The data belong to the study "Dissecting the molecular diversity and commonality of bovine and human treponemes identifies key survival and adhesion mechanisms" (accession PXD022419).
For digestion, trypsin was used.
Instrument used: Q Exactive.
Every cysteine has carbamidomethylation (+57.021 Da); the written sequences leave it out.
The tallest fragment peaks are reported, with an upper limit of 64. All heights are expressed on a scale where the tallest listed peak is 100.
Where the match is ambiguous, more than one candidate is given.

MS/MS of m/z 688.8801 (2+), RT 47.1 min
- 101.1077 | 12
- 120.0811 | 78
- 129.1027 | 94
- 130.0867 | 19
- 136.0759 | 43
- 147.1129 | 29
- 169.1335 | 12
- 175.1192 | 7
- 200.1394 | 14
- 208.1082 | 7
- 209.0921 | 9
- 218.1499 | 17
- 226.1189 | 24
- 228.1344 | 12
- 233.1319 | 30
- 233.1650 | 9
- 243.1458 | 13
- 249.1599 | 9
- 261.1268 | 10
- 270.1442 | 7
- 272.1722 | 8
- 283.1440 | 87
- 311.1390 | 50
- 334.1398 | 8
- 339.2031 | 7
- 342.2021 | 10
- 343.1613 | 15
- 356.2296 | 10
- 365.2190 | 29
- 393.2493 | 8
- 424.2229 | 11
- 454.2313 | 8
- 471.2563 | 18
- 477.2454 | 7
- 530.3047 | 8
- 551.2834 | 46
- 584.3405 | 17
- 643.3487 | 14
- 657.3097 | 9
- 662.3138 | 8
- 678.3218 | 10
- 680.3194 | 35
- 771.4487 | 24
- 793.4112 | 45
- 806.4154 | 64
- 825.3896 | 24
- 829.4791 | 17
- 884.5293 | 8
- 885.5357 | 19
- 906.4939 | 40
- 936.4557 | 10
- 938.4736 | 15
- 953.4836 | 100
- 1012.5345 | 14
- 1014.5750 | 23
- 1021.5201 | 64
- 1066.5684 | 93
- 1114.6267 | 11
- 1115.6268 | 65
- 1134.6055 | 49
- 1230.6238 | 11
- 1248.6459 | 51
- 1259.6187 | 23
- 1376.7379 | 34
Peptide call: KNIDILEGEFAK (0.90)
Mods: none
Theoretical neutral mass: 1375.7347 Da
Error: +7.9 ppm
From protein: Uncharacterized protein (FUT82_04485, A0A0B7GW31)
Location: 876-887
Ion assignments: 101.1077 a1; 120.0811 F immonium; 129.1027 y1-18; 130.0867 y1-17; 147.1129 y1; 200.1394 y2-18; 218.1499 y2; 226.1189 b2-17; 243.1458 b2; 334.1398 int(GEF); 339.2031 b3-17; 342.2021 int(IDI); 343.1613 int(NID); 356.2296 b3; 365.2190 y3; 454.2313 b4-17; 471.2563 b4; 551.2834 y5; 584.3405 b5; 662.3138 y6-18; 680.3194 y6; 793.4112 y7; 906.4939 y8; 1012.5345 b9; 1021.5201 y9; 1134.6055 y10; 1248.6459 y11; 1376.7379 p